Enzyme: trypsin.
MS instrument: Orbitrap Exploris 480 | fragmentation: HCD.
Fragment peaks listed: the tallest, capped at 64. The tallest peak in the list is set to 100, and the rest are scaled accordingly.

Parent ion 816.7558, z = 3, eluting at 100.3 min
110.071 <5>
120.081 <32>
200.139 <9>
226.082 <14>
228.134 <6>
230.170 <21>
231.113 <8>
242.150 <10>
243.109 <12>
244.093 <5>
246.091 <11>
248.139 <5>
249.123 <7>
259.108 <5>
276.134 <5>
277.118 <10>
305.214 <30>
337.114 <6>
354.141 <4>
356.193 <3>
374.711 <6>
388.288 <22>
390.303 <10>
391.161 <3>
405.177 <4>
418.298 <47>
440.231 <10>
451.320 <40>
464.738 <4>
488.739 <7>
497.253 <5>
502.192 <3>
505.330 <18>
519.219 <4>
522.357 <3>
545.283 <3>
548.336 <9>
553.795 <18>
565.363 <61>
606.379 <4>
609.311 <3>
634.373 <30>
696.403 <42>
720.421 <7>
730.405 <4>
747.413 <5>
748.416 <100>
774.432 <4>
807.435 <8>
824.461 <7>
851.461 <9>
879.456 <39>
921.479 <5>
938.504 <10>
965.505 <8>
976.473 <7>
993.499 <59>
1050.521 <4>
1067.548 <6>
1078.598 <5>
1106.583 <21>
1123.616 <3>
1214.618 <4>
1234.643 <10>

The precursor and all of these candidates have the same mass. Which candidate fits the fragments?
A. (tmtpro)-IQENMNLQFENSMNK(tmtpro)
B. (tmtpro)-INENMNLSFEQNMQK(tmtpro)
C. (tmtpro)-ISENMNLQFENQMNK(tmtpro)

Answer: C

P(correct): 0.99
Annotated peaks:
immonium F: 120.081
int(NL-CO): 200.139
int(EN-H2O): 226.082
int(NL): 228.134
int(LQ): 242.150
int(NQ): 243.109
int(EN): 244.093
int(NM): 246.091
int(QF-CO): 248.139
int(FE-CO): 249.123
int(FE-H2O): 259.108
int(QF): 276.134
int(FE): 277.118
whole tag: 305.214
int(NLQ): 356.193
a1: 390.303
int(FEN): 391.161
int(QFE): 405.177
b1: 418.298
y1: 451.320
b2: 505.330
int(QFEN): 519.219
y2-NH3: 548.336
y2: 565.363
a3: 606.379
b3: 634.373
y3: 696.403
a4: 720.421
b4-H2O: 730.405
b4: 748.416
y4-NH3: 807.435
y4: 824.461
a5: 851.461
b5: 879.456
y5-NH3: 921.479
y5: 938.504
a6: 965.505
b6-NH3: 976.473
b6: 993.499
y6-NH3: 1050.521
y6: 1067.548
b7: 1106.583
y7: 1214.618
b8: 1234.643